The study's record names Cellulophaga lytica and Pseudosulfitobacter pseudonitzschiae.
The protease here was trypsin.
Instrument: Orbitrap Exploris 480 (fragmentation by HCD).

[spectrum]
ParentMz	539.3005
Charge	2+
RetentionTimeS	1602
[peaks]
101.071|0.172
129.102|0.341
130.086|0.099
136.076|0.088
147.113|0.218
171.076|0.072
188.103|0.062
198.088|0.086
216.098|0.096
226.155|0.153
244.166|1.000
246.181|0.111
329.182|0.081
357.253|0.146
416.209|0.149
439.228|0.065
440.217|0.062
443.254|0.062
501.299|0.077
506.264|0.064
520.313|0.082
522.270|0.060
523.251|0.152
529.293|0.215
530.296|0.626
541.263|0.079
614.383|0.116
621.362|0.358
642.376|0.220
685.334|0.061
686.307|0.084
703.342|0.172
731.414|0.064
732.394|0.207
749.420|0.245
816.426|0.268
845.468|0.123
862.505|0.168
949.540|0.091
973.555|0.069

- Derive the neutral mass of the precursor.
  M = (m/z − 1.00728) × 2 = 1076.586 Da.

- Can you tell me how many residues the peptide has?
  The peptide has 9 residues.

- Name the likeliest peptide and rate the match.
  QSLQTYLPK
P(correct): 99%

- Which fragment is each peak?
  101.071  a1
129.102  y1-H2O
130.086  y1-NH3
136.076  Y immonium
147.113  y1
188.103  a2
198.088  b2-H2O
216.098  b2
226.155  y2-H2O
244.166  y2
329.182  b3
357.253  y3
439.228  b4-H2O
440.217  b4-NH3
506.264  int. LQTY
520.313  y4
530.296  parent-H2O²⁺
541.263  b5-NH3
621.362  y5
703.342  b6-H2O
731.414  y6-H2O
732.394  y6-NH3
749.420  y6
816.426  b7-H2O
862.505  y7
949.540  y8

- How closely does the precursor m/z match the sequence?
  Error in ppm: -0.2 (calculated m/z 539.3006).

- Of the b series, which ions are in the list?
  b2 and b3.

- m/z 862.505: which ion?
  The ion at m/z 862.505 is y7, corresponding to the last 7 residues (LQTYLPK), charge 1+.